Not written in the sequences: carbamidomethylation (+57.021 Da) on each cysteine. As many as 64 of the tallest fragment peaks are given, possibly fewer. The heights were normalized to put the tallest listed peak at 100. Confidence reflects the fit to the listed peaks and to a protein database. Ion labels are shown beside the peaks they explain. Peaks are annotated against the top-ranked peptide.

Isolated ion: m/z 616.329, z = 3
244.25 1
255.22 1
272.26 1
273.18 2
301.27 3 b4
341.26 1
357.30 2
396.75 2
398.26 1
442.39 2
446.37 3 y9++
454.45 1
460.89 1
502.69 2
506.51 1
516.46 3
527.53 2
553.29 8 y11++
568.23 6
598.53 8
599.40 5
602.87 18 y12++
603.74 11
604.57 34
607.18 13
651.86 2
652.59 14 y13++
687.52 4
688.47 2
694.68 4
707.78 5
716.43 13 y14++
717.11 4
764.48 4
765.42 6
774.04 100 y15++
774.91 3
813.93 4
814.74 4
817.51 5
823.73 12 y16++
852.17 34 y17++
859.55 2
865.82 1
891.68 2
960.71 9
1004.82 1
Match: GSGVDQVVTIVGHGAESVK[Label:13C(6)15N(2)], high, 99%
Modifications: a heavy SILAC label on K19
Formula: C72[13C]6H131N21[15N]2O28
Calculated mass: 1845.9676 Da
Matched intensity: 55%
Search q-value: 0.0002
Protein's organism: Staphylococcus aureus

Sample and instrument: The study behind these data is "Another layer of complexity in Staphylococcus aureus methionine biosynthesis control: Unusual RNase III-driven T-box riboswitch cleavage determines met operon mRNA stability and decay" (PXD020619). The sample comes from Staphylococcus aureus subsp. aureus str. Newman. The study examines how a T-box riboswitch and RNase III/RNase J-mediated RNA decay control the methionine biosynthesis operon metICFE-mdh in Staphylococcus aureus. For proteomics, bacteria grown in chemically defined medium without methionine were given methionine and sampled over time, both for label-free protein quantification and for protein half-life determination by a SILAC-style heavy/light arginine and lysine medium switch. Recorded for this sample: strain: Newman; material: cells; medium: chemically defined medium without methionine; treatment: methionine addition after methionine deprivation; dose: 10 mM methionine. Proteolytic enzyme: trypsin. Fragment masses are of low resolution, good to about 0.5 m/z.